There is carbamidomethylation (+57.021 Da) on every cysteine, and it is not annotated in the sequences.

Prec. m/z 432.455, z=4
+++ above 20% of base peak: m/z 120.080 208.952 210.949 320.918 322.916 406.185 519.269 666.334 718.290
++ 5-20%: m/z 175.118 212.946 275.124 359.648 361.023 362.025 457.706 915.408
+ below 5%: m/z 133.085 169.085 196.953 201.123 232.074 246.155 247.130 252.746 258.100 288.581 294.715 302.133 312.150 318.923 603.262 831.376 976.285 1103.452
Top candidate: HHQEADLTEFLCAR (prob. 99%)
Modifications: only the fixed ones; Explained intensity: 49%; Backbone bonds with an ion: 9 of 13; From protein: Protein canopy homolog 3 (cnpy3, Q5HZV5); Location: 164-177; Taxon: Xenopus tropicalis; Order taken from the database: Q3-A5, T8-E9
Peak identities:
y1	175.118
y2	246.155
y3	406.185
y4	519.269
y5	666.334
b2	275.124
b5	603.262
b5^2+	302.133
b6	718.290
b6^2+	359.648
b7	831.376
b4-NH3^2+	258.100
b8-H2O^2+	457.706
a2	247.130
int. CA	232.074
imm. F	120.080

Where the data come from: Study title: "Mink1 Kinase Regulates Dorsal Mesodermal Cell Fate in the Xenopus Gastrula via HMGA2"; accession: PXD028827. The sample was obtained from Xenopus tropicalis. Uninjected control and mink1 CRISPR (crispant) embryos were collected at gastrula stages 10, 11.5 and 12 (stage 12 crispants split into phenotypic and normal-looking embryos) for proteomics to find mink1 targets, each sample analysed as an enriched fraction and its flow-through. Sample conditions: material: whole embryo lysate, soluble fraction; genotype: mink1 crispant; treatment: Cas9 with mink1 sgRNA injection; time: stage 12. Acquisition was done on LTQ Orbitrap Elite.